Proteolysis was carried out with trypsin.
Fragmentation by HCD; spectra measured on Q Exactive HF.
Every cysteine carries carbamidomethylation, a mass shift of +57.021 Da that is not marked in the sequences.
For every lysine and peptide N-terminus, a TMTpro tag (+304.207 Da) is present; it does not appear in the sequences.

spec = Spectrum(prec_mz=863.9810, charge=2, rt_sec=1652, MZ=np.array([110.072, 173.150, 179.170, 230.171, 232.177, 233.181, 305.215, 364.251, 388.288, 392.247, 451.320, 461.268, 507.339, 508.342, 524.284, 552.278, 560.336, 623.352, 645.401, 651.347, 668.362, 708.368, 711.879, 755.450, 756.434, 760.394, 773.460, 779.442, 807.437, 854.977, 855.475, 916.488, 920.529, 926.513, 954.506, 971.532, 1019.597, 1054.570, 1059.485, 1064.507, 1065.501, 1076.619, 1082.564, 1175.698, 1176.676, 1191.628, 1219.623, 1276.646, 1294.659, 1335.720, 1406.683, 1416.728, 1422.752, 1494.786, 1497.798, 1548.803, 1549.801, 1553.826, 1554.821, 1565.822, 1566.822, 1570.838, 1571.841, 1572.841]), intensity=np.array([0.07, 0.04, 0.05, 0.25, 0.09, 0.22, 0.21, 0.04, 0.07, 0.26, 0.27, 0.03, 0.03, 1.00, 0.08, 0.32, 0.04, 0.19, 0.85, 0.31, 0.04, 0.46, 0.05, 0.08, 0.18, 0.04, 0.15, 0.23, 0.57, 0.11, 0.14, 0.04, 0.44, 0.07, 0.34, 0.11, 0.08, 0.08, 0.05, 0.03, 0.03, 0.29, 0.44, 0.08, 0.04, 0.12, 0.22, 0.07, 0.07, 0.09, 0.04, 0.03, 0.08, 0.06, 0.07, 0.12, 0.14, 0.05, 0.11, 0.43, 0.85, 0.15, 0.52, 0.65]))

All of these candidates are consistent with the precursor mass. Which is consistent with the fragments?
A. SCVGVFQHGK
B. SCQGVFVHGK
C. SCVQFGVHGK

Candidate A. b and y ions matched: 18 for A, 11 for B and 13 for C.

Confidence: very strong
Peak labels: 451.320 y1, 508.342 y2, 645.401 y3, 773.460 y4, 920.529 y5, 1019.597 y6, 1076.619 y7, 1335.720 y9, 668.362 y9(2+), 392.247 b1, 552.278 b2, 651.347 b3, 708.368 b4, 807.437 b5, 954.506 b6, 1082.564 b7, 1219.623 b8, 1276.646 b9, 755.450 y4-H2O, 756.434 y4-NH3, 364.251 a1, 524.284 a2, 623.352 a3, 779.442 a5, 926.513 a6, 1054.570 a7, 1191.628 a8, 854.977 precursor-H2O(2+), 855.475 precursor-NH3(2+), 110.072 H immonium, 305.215 whole tag